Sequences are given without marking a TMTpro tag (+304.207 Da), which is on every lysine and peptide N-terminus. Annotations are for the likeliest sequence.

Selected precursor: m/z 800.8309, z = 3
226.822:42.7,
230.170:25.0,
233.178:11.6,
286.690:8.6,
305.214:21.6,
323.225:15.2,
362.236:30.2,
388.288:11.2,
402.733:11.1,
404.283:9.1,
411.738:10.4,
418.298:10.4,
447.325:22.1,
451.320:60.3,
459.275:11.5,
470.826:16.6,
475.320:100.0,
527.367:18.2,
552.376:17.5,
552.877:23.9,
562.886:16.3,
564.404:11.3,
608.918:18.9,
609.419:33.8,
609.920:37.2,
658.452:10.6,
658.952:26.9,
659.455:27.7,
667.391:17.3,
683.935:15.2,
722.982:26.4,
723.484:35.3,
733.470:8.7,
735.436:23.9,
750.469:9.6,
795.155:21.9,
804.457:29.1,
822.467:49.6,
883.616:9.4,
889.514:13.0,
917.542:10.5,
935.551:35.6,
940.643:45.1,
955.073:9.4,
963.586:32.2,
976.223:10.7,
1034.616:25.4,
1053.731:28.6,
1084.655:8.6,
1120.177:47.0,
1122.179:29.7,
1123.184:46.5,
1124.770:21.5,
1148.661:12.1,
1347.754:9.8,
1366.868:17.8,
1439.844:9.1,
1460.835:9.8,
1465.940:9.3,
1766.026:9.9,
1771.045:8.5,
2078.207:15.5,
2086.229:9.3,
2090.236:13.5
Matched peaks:
305.214	intact tag
362.236	b1
447.325	a2
451.320	y1
470.826	y3++
475.320	b2
527.367	y4++
562.886	y5++
683.935	y7++
733.470	y8++
735.436	b4
795.155	parent-NH3+++
804.457	b5-H2O
822.467	b5
883.616	y2
917.542	b6-H2O
935.551	b6
940.643	y3
955.073	y12-NH3++
963.586	y12++
1034.616	b7
1053.731	y4
1124.770	y5
1148.661	b8
1347.754	b10
1366.868	y7
1460.835	b11
1465.940	y8
Match: GLPYSIVNQALGKK, probability 0.99
Modified residues: only the fixed ones; Chemical formula: C92[13C]21H189N21[15N]6O28; Theoretical neutral mass: 2399.4722 Da; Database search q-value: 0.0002; Order not fixed by the main ion series: P3-Y4

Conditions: Protein digestion was performed with trypsin. Acquisition instrument: Orbitrap Fusion Lumos.